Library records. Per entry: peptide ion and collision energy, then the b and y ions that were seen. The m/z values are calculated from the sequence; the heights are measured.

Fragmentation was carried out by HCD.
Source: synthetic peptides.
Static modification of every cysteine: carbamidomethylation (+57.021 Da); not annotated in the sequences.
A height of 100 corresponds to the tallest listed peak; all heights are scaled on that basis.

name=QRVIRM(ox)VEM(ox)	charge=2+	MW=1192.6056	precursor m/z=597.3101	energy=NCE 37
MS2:
166.053, 100 = y(1);
285.167, 22 = b(2);
295.096, 14 = y(2);
327.214, 40 = b(5)^2+;
384.235, 8 = b(3);
400.732, 7 = b(6)^2+;
497.319, 19 = b(4);
514.787, 25 = b(8)^2+;
810.385, 6 = y(6)

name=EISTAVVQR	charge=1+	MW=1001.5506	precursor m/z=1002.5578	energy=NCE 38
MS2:
175.119, 100 = y(1);
243.134, 29 = b(2);
303.178, 27 = y(2);
402.246, 14 = y(3);
501.314, 18 = y(4);
502.251, 36 = b(5);
601.319, 17 = b(6);
873.515, 19 = y(8)

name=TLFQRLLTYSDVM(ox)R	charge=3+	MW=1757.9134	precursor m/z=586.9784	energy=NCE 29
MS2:
175.119, 3 = y(1);
215.139, 24 = b(2);
268.628, 1 = y(4)^2+;
312.145, 2 = y(5)^2+;
322.154, 1 = y(2);
323.687, 3 = b(5)^2+;
362.207, 1 = b(3);
380.229, 4 = b(6)^2+;
393.676, 4 = y(6)^2+;
421.223, 7 = y(3);
436.771, 1 = b(7)^2+;
444.200, 2 = y(7)^2+;
487.295, 1 = b(8)^2+;
490.266, 1 = b(4);
536.250, 7 = y(4);
568.827, 1 = b(9)^2+;
623.282, 20 = y(5);
635.335, 3 = y(10)^2+;
646.367, 3 = b(5);
699.364, 14 = y(11)^2+;
759.451, 9 = b(6);
772.898, 100 = y(12)^2+;
786.345, 11 = y(6);
829.440, 4 = y(13)^2+;
872.535, 5 = b(7);
887.393, 11 = y(7);
973.583, 5 = b(8);
1000.477, 1 = y(8);
1113.561, 1 = y(9);
1136.646, 1 = b(9)

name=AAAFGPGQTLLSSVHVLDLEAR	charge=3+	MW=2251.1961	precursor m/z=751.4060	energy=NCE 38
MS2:
143.081, 100 = b(2);
175.119, 37 = y(1);
214.119, 96 = b(3);
246.156, 55 = y(2);
418.208, 6 = b(5);
476.764, 32 = y(8)^2+;
488.283, 73 = y(4);
526.298, 8 = y(9)^2+;
603.310, 33 = y(5);
613.330, 22 = y(11)^2+;
669.872, 19 = y(12)^2+;
716.394, 69 = y(6);
726.414, 20 = y(13)^2+;
776.938, 19 = y(14)^2+;
815.462, 66 = y(7);
869.478, 20 = y(16)^2+;
918.005, 11 = y(17)^2+;
946.515, 9 = y(18)^2+;
952.521, 83 = y(8);
1051.589, 25 = y(9);
1138.621, 34 = y(10);
1225.654, 83 = y(11);
1338.738, 48 = y(12);
1451.822, 18 = y(13);
1552.869, 16 = y(14)

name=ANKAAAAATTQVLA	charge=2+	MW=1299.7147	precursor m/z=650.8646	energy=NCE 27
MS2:
186.087, 7 = b(2);
203.139, 87 = y(2);
314.182, 12 = b(3);
385.219, 14 = b(4);
436.235, 12 = b(10)^2+;
456.257, 31 = b(5);
500.265, 100 = b(11)^2+;
527.294, 66 = b(6);
549.799, 72 = b(12)^2+;
598.331, 53 = b(7);
606.341, 58 = b(13)^2+;
669.368, 36 = b(8);
770.416, 25 = b(9);
871.463, 25 = b(10);
987.547, 13 = y(11);
999.522, 71 = b(11);
1098.590, 86 = b(12)

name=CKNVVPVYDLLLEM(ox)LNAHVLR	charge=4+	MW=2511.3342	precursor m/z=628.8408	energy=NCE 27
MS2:
175.119, 18 = y(1);
288.203, 19 = y(2);
301.160, 13 = b(5)^2+;
349.686, 20 = b(6)^2+;
399.221, 12 = b(7)^2+;
485.269, 11 = y(8)^2+;
502.244, 53 = b(4);
524.330, 13 = y(4);
538.266, 45 = b(9)^2+;
549.790, 32 = y(9)^2+;
601.313, 78 = b(5);
606.332, 91 = y(10)^2+;
638.017, 72 = y(16)^3+;
662.874, 73 = y(11)^2+;
698.365, 15 = b(6);
709.410, 14 = y(6);
719.416, 17 = y(12)^2+;
776.929, 33 = y(13)^2+;
797.434, 51 = b(7);
858.461, 98 = y(14)^2+;
907.995, 20 = y(15)^2+;
956.522, 100 = y(16)^2+;
969.530, 11 = y(8);
1075.524, 30 = b(9);
1098.572, 15 = y(9)

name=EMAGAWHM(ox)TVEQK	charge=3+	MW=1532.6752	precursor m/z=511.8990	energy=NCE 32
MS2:
147.113, 38 = y(1);
261.090, 14 = b(2);
275.171, 33 = y(2);
404.214, 18 = y(3);
444.716, 67 = y(7)^2+;
503.282, 5 = y(4);
537.755, 51 = y(8)^2+;
573.274, 28 = y(9)^2+;
601.785, 100 = y(10)^2+;
604.330, 21 = y(5);
637.303, 78 = y(11)^2+;
702.824, 5 = y(12)^2+;
751.365, 39 = y(6);
888.424, 39 = y(7)

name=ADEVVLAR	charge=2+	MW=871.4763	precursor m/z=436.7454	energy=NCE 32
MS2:
175.119, 25 = y(1);
187.071, 50 = b(2);
229.658, 3 = y(4)^2+;
246.156, 16 = y(2);
316.114, 29 = b(3);
359.240, 39 = y(3);
415.182, 5 = b(4);
458.309, 100 = y(4);
514.251, 1 = b(5);
557.377, 53 = y(5);
686.420, 42 = y(6);
801.446, 13 = y(7)

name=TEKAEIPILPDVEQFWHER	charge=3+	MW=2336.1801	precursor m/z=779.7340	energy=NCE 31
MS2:
175.119, 13 = y(1);
221.114, 1 = y(3)^2+;
231.098, 7 = b(2);
304.162, 8 = y(2);
359.193, 6 = b(3);
385.208, 22 = b(7)^2+;
430.230, 12 = b(4);
441.220, 17 = y(3);
441.750, 4 = b(8)^2+;
451.717, 2 = y(6)^2+;
498.292, 3 = b(9)^2+;
516.238, 4 = y(7)^2+;
559.272, 20 = b(5);
565.773, 9 = y(8)^2+;
623.286, 4 = y(9)^2+;
627.300, 20 = y(4);
671.812, 92 = y(10)^2+;
728.354, 34 = y(11)^2+;
769.409, 9 = b(7);
774.368, 22 = y(5);
784.896, 1 = y(12)^2+;
833.423, 47 = y(13)^2+;
882.493, 38 = b(8);
889.965, 7 = y(14)^2+;
902.427, 22 = y(6);
948.991, 4 = b(16)^2+;
954.486, 3 = y(15)^2+;
990.005, 3 = y(16)^2+;
995.577, 21 = b(9);
1031.469, 23 = y(7);
1054.052, 4 = y(17)^2+;
1130.538, 12 = y(8);
1207.657, 2 = b(11);
1245.565, 12 = y(9);
1342.617, 100 = y(10);
1455.702, 9 = y(11);
1568.786, 2 = y(12);
1665.838, 5 = y(13)

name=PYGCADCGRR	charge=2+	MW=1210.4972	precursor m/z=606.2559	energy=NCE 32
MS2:
175.119, 48 = y(1);
261.123, 20 = b(2);
318.145, 13 = b(3);
476.198, 29 = y(8)^2+;
548.272, 100 = y(4);
557.729, 16 = y(9)^2+;
663.299, 17 = y(5);
664.240, 50 = b(6);
951.388, 13 = y(8)

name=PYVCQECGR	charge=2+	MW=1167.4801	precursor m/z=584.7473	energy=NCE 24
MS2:
175.119, 2 = y(1);
232.140, 6 = y(2);
261.123, 97 = b(2);
360.192, 40 = b(3);
392.171, 13 = y(3);
405.155, 5 = y(6)^2+;
454.689, 8 = y(7)^2+;
520.222, 10 = b(4);
521.214, 18 = y(4);
536.221, 14 = y(8)^2+;
648.281, 5 = b(5);
649.272, 24 = y(5);
777.324, 5 = b(6);
809.303, 86 = y(6);
908.371, 100 = y(7);
937.354, 2 = b(7);
1071.435, 23 = y(8)

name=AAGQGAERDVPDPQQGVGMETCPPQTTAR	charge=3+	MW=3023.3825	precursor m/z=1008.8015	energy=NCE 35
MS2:
143.081, 9 = b(2);
175.119, 11 = y(1);
200.103, 3 = b(3);
246.156, 5 = y(2);
328.162, 3 = b(4);
337.185, 5 = y(6)^2+;
347.204, 9 = y(3);
385.711, 25 = y(7)^2+;
448.251, 14 = y(4);
576.310, 4 = y(5);
673.363, 19 = y(6);
770.416, 100 = y(7);
789.369, 9 = b(16)^2+;
856.391, 36 = b(9);
929.433, 5 = y(17)^2+;
930.446, 31 = y(8);
955.459, 49 = b(10);
1031.494, 30 = y(9);
1160.536, 21 = y(10);
1167.539, 82 = b(12);
1291.577, 13 = y(11);
1348.598, 51 = y(12);
1392.650, 8 = b(14);
1447.667, 5 = y(13);
1504.688, 17 = y(14)

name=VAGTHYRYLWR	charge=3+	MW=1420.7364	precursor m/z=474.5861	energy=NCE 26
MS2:
171.113, 10 = b(2);
175.119, 2 = y(1);
474.282, 78 = y(3);
478.759, 4 = y(6)^2+;
547.288, 5 = y(7)^2+;
597.812, 3 = y(8)^2+;
626.323, 98 = y(9)^2+;
661.841, 100 = y(10)^2+